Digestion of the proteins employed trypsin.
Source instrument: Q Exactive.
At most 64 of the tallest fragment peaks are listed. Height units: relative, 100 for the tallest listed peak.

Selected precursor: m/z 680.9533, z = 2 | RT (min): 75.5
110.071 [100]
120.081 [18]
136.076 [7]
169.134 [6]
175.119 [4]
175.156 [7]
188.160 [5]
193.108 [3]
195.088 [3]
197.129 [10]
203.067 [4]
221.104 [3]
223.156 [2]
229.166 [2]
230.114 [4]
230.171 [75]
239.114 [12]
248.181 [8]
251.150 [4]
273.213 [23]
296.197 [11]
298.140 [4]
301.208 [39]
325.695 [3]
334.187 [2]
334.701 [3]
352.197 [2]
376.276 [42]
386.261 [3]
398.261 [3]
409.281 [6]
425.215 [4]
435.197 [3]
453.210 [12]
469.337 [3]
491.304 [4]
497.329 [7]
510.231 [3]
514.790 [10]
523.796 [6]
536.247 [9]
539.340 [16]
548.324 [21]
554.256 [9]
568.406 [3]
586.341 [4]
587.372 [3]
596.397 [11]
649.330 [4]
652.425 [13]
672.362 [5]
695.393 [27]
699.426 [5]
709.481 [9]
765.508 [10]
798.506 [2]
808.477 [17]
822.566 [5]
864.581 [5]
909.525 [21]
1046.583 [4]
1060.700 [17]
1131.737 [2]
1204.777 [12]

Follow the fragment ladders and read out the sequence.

Precursor neutral mass is 1359.892 Da (m/z 680.9533, charge state 2+).

y-ion series, C-terminus onward, starting at 19.018 (water plus a proton):
y1 376.276: +357.258 = K(+229.16)
y2 539.340: +163.064 = Y
y3 652.425: +113.085 = L/I
y4 765.508: +113.083 = L/I
y5 864.581: +99.073 = V
y7 1060.700: +196.119 = perhaps P + V (order unknown)
Spacing between the final y ion and MH+: 300.20 = A with the terminal +229.16

b ions, from the N-terminus, starting at a proton (1.007):
b1 301.208: +300.201 = A with the terminal +229.16
b2 398.261: +97.053 = P
b3 497.329: +99.068 = V
b4 596.397: +99.068 = V
b5 709.481: +113.084 = L/I
b6 822.566: +113.085 = L/I
Interval from the last b ion to the full peptide (MH+ less H2O): 520.32 = perhaps K(+229.16) + Y (order unknown)

The match is (tmt)-APVVIIYK(tmt) (calculated mass 1359.890 Da). The mass differences alone cannot distinguish L from I.

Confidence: 0.99
Peak annotations: cleaved tag (230.171); y1 (376.276); b1 (301.208); a1 (273.213); y7 (1060.700); y2 (539.340); y3 (652.425); b4 (596.397); internal PVV (296.197); y4 (765.508); b5 (709.481); b3 (497.329); imm. Y (136.076); internal PVVI (409.281); b6 (822.566); y5 (864.581); a3 (469.337); b2 (398.261); a4 (568.406)